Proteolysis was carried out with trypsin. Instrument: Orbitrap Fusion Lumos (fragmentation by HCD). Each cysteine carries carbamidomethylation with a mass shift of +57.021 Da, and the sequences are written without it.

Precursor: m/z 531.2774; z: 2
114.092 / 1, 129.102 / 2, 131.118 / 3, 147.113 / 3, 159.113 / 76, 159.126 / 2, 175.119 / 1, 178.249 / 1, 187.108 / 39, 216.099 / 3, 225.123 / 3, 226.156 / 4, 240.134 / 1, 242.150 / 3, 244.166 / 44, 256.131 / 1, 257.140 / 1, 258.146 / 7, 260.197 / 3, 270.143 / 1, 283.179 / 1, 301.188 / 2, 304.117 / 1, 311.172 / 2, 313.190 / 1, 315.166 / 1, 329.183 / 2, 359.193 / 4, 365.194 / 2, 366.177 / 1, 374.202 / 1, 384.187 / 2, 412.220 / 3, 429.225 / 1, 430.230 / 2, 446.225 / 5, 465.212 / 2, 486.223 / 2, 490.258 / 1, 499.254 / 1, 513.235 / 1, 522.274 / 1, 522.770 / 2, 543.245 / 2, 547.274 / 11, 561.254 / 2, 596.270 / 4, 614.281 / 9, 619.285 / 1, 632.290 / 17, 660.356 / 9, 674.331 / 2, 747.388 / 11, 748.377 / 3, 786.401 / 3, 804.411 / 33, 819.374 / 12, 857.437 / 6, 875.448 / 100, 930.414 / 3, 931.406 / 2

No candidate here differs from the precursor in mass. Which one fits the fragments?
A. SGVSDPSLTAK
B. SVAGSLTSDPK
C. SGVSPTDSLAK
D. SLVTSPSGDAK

SVAGSLTSDPK, listed as B.

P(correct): 0.99
What each peak is: y1 147.113; y2 244.166; y3 359.193; y4 446.225; y5 547.274; y6 660.356; y7 747.388; y7(2+) 374.202; y8 804.411; y9 875.448; b2 187.108; b3 258.146; b4 315.166; y1-H2O 129.102; y2-H2O 226.156; y7-H2O(2+) 365.194; y8-H2O 786.401; y9-H2O 857.437; y9-H2O(2+) 429.225; b3-H2O 240.134; b5-H2O 384.187; a2 159.113; precursor-H2O(2+) 522.274; precursor-NH3(2+) 522.770; int AGS 216.099; int TSD 304.117; int AGSL 329.183